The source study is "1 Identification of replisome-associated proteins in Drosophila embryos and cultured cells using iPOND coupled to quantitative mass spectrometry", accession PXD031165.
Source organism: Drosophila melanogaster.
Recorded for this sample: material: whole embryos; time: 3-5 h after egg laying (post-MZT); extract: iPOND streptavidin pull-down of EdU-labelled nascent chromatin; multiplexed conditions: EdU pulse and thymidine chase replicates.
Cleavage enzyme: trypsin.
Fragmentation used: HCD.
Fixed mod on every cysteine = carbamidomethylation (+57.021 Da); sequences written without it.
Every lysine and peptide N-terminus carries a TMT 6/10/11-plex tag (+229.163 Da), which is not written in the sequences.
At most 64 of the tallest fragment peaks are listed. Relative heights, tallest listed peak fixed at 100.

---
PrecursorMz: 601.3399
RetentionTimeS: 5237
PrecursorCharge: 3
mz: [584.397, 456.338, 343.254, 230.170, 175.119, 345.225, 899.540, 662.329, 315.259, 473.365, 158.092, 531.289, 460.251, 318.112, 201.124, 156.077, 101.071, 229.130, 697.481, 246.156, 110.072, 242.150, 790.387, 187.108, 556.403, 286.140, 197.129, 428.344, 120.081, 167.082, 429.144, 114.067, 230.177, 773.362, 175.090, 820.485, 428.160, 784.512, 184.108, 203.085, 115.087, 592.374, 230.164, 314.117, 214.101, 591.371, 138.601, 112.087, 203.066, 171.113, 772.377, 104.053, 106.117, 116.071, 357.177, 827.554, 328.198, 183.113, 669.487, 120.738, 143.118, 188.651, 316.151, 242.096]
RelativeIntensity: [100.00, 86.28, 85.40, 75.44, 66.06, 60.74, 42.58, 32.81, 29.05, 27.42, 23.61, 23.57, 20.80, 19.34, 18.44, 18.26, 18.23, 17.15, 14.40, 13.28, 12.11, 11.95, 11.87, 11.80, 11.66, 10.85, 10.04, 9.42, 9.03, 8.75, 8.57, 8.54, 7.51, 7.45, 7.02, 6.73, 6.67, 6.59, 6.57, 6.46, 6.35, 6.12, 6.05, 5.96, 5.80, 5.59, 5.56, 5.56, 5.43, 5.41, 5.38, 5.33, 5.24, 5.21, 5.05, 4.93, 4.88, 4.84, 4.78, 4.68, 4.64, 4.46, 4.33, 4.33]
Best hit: LLQLSDLQMADVAR
Probability correct: 99%
Other contenders: nothing close
Calculated monoisotopic mass: 1800.9971 Da
Explained intensity: 81%
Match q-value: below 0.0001
Protein: U5 small nuclear ribonucleoprotein 200 kDa helicase (Brr2, Q9VUV9)
Protein positions: 2000-2013
Organism: Drosophila melanogaster
Measured neutral mass: 1800.998 Da
Order taken from the database: none
Interpreted peaks: 175.119 y1+, 246.156 y2+, 345.225 y3+, 460.251 y4+, 531.289 y5+, 662.329 y6+, 790.387 y7+, 343.254 b1+, 456.338 b2+, 584.397 b3+, 697.481 b4+, 784.512 b5+, 899.540 b6+, 158.092 y1-NH3+, 229.130 y2-NH3+, 328.198 y3-NH3+, 772.377 y7-H2O+, 773.362 y7-NH3+, 315.259 a1+, 428.344 a2+, 556.403 a3+, 669.487 a4+, 143.118 int(VA-CO), 171.113 int(VA), 175.090 int(MA-CO), 183.113 int(LS-H2O), 201.124 int(LS), 203.066 int(SD), 203.085 int(MA), 242.150 int(LQ), 286.140 int(ADV), 316.151 int(LSD), 318.112 int(MAD), 357.177 int(DLQ), 101.071 imm. Q, 104.053 imm. M, 112.087 imm. R-NH3, 230.170 intact tag